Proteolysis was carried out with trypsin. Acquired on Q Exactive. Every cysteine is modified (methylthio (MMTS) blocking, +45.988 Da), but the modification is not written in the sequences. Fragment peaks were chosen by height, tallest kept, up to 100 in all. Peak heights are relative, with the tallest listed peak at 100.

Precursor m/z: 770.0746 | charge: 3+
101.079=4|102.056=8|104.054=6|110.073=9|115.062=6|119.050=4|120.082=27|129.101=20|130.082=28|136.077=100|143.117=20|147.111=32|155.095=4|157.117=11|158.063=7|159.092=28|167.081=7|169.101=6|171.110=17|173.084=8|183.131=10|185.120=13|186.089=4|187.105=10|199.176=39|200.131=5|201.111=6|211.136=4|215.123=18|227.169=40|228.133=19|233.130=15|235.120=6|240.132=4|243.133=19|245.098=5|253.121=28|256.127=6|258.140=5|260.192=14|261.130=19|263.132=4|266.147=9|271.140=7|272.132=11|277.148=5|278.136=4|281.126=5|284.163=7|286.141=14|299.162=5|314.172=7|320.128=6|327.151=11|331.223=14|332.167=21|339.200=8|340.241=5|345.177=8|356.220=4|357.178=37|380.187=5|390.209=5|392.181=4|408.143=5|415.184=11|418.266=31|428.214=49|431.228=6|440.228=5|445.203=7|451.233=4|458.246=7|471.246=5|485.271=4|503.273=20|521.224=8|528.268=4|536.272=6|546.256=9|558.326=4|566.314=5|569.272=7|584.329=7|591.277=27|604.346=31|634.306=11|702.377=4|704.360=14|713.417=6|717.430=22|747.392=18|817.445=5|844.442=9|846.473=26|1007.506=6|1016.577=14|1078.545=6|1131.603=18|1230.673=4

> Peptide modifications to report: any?
Negative.

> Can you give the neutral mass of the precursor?
2307.202 Da; that is (m/z − 1.00728) times 3.

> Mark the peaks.
147.111: y1
418.266: y4
604.346: y5
717.430: y6
846.473: y7
1016.577: y9
1131.603: y10
1230.673: y11
584.329: b5
747.392: b6
844.442: b7
1007.506: b8
1078.545: b9
129.101: y1-H2O
286.141: int(AVD)
356.220: int(LIE)
415.184: int(DGLE)
431.228: int(PYAV)
471.246: int(LIED)
521.224: int(IEDY)
546.256: int(PYAVD)
102.056: imm. E
136.077: imm. Y
159.092: imm. W

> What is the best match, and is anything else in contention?
LLIEDYPYAVDGLEIWSAIK 99%

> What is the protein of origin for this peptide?
Linoleate 9S-lipoxygenase 2 (LOX1.2, O24379), residues 626 to 645; number of other genes with the same peptide: 15.